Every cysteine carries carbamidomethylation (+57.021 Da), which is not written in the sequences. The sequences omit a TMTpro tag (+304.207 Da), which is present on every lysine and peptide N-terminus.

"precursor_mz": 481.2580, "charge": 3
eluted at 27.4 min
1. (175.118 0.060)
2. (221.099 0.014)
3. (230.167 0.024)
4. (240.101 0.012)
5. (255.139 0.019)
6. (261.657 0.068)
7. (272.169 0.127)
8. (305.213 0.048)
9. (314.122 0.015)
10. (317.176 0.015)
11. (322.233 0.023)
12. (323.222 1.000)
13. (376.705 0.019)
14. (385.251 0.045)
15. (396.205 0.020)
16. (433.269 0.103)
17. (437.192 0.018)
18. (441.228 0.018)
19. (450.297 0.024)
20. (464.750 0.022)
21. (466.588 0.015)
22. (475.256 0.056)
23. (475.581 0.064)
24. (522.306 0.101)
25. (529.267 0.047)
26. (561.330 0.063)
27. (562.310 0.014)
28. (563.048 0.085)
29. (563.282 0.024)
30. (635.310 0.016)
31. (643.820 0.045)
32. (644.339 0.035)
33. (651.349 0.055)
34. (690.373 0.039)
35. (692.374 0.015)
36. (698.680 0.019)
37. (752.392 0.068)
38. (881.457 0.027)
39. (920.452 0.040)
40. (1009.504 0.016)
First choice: QQETEHIPR
Confidence: high
Other candidates: none
Mods: only the fixed ones | Formula: C55[13C]7H101N17[15N]2O20 | Monoisotopic mass: 1440.7646 Da | Protein: Protein CIP2A (CIP2A, Q8TCG1) | Location: 558-566 | Species: Homo sapiens | Observed mass: 1440.752 Da
Marked peaks:
1. (175.118 0.060) (y1+)
2. (221.099 0.014) (?)
3. (230.167 0.024) (?)
4. (240.101 0.012) (?)
5. (255.139 0.019) (y2-NH3+)
6. (261.657 0.068) (y4++)
7. (272.169 0.127) (y2+)
8. (305.213 0.048) (intact tag)
9. (314.122 0.015) (?)
10. (317.176 0.015) (y5-H2O++)
11. (322.233 0.023) (?)
12. (323.222 1.000) (?)
13. (376.705 0.019) (y6++)
14. (385.251 0.045) (y3+)
15. (396.205 0.020) (?)
16. (433.269 0.103) (b1+)
17. (437.192 0.018) (?)
18. (441.228 0.018) (y7++)
19. (450.297 0.024) (?)
20. (464.750 0.022) (?)
21. (466.588 0.015) (?)
22. (475.256 0.056) (prec-H2O+++)
23. (475.581 0.064) (prec-NH3+++)
24. (522.306 0.101) (y4+)
25. (529.267 0.047) (b6++)
26. (561.330 0.063) (b2+)
27. (562.310 0.014) (?)
28. (563.048 0.085) (?)
29. (563.282 0.024) (?)
30. (635.310 0.016) (?)
31. (643.820 0.045) (?)
32. (644.339 0.035) (?)
33. (651.349 0.055) (y5+)
34. (690.373 0.039) (b3+)
35. (692.374 0.015) (?)
36. (698.680 0.019) (?)
37. (752.392 0.068) (y6+)
38. (881.457 0.027) (y7+)
39. (920.452 0.040) (b5+)
40. (1009.504 0.016) (y8+)

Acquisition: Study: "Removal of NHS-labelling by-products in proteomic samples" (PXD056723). Species in the dataset: Homo sapiens and Bos taurus. Experimental condition: strain: Expi293; material: cell line tryptic peptides; treatment: Tris quench. The digesting enzyme was trypsin. Acquisition: HCD on Orbitrap Ascend.